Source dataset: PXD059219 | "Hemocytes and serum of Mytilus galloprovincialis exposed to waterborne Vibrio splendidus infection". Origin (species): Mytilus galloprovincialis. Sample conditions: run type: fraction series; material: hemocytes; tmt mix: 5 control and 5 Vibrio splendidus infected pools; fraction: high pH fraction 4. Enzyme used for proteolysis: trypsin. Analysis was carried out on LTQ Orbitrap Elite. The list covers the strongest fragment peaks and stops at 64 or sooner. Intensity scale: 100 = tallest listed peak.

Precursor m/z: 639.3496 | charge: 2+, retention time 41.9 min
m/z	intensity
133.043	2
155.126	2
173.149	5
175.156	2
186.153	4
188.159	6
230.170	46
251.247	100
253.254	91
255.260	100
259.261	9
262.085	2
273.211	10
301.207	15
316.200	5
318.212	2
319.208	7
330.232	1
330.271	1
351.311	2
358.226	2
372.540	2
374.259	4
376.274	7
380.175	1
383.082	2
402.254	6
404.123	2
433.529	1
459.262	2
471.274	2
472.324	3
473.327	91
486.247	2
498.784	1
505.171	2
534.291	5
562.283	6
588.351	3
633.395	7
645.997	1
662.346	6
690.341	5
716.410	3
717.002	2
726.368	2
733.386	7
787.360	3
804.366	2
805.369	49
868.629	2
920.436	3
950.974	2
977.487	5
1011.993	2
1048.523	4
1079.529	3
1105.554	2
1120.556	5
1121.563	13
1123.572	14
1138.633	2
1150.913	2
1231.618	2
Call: [TMT6plex]-ATC[Carbamidomethyl]QDPK[TMT6plex]
Reliability: very high, 99%
Modified residues: a TMT 6/10/11-plex tag on the N-terminus, carbamidomethylation on C3 and a TMT 6/10/11-plex tag on K7 | Precursor error: -0.4 ppm | Matched intensity: 38% | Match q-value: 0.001 | From protein: Gastric intrinsic factor (MGAL_10B052273, A0A8B6DXW2) | Location: 154-160 | Species: Mytilus galloprovincialis | Stretches of unproven order: none
Fragment annotation: y1 (376.274), y2 (473.327), y3 (588.351), y4 (716.410), y6 (977.487), b1 (301.207), b2 (402.254), b3 (562.283), b4 (690.341), b5 (805.369), b5-H2O (787.360), a1 (273.211), a2 (374.259), a3 (534.291), a4 (662.346), internal C[Carbamidomethyl]QD (404.123), internal TC[Carbamidomethyl]QD (505.171), Imm-C(cam) (133.043), tag ion (230.170)